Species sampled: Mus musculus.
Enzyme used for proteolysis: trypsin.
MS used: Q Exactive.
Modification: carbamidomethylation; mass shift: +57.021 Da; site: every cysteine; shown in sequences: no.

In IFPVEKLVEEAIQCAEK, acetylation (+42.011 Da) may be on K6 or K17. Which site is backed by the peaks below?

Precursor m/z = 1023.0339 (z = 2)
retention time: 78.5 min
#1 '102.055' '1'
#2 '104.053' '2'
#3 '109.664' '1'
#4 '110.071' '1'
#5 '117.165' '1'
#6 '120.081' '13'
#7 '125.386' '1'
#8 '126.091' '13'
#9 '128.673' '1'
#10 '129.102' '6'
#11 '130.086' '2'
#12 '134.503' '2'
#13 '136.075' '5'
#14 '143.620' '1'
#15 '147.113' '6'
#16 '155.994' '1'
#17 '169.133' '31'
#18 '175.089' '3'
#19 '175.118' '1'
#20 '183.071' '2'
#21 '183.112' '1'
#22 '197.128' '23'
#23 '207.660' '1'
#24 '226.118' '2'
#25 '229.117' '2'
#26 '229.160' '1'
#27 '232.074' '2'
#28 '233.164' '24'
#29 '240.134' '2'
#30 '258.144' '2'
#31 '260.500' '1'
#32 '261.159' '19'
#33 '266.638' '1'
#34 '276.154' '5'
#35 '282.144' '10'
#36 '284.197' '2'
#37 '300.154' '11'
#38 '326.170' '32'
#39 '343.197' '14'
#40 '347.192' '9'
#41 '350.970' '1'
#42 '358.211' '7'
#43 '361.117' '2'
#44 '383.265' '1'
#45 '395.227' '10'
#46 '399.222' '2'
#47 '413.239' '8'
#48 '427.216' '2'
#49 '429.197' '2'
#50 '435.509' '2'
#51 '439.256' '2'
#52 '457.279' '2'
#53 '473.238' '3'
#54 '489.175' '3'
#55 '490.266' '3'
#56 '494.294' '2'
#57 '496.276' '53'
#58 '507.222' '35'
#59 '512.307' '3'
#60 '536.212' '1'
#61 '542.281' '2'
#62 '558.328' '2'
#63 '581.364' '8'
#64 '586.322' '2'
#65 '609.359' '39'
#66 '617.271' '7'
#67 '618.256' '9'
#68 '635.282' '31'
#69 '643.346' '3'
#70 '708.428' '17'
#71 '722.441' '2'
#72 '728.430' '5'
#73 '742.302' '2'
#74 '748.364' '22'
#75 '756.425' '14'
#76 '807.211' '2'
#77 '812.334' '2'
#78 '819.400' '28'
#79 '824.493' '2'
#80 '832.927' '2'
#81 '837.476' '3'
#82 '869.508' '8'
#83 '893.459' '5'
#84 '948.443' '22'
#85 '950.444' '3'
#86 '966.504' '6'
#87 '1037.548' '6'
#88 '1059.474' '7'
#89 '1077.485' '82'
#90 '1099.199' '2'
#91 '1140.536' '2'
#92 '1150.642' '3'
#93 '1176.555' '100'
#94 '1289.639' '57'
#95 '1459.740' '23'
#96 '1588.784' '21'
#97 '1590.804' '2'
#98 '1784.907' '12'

Position of the modification: K6. Written out: IFPVEK(ac)LVEEAIQCAEK. Checked against y(9) at 1077.485, y(10) at 1176.555 and y(11) at 1289.639: K6 fits, no fit for K17.

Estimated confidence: 99%
Annotation:
Imm-E 102.055
Imm-F 120.081
Imm-K(ac)-NH3 126.091
y(1)-H2O 129.102
y(1)-NH3 130.086
y(1) 147.113
internal-PV-CO 169.133
internal-PV 197.128
internal-VE 229.117
internal-CA 232.074
a(2) 233.164
y(2)-H2O 258.144
b(2) 261.159
y(2) 276.154
internal-EK(ac)-H2O 282.144
internal-K(ac)L 284.197
internal-EK(ac) 300.154
internal-PVE 326.170
y(3) 347.192
b(3) 358.211
internal-CAE 361.117
internal-K(ac)LV 383.265
internal-EK(ac)L-H2O 395.227
internal-VEK(ac) 399.222
internal-EK(ac)L 413.239
internal-VEEA 429.197
b(4) 457.279
internal-FPVE 473.238
internal-QCAE 489.175
internal-PVEK(ac) 496.276
y(4) 507.222
internal-VEK(ac)L 512.307
a(5) 558.328
b(5) 586.322
internal-PVEK(ac)L 609.359
y(5)-H2O 617.271
y(5)-NH3 618.256
y(5) 635.282
internal-PVEK(ac)LV 708.428
a(6) 728.430
y(6) 748.364
b(6) 756.425
y(7) 819.400
b(7) 869.508
y(8) 948.443
y(9)-H2O 1059.474
y(9) 1077.485
y(10) 1176.555
y(11) 1289.639
y(12) 1459.740
y(13) 1588.784
y(15) 1784.907